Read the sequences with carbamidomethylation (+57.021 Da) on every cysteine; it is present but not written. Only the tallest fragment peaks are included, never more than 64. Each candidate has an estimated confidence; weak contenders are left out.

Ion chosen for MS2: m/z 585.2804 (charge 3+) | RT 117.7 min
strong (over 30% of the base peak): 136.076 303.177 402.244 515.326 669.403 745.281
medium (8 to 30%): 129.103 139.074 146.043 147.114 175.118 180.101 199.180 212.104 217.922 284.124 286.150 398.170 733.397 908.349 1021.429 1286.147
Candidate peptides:
* NPDAMTDYLM[Oxidation]AIVGAR [confident, 98%]
Elemental formula: C74H120N20O25S2
Theoretical neutral mass: 1752.8175 Da
Backbone bonds with an ion: 9 of 15
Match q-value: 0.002
Neutral mass: 1752.819 Da
Peak identities:
- Imm-Y, 136.076
- y1, 175.118
- b2, 212.104
- int PDA, 284.124
- y3-NH3, 286.150
- y3, 303.177
- b4, 398.170
- y4, 402.244
- y5, 515.326
- y7-CH4SO, 669.403
- y7, 733.397
- b7, 745.281
- b8, 908.349
- b9, 1021.429

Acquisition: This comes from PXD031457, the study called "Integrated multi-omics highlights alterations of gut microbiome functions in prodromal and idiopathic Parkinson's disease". Experimental condition: organism: human gut metagenome; material: feces; clinical group: idiopathic REM sleep behaviour disorder. Proteins were cut into peptides with trypsin. Measured on Q Exactive HF.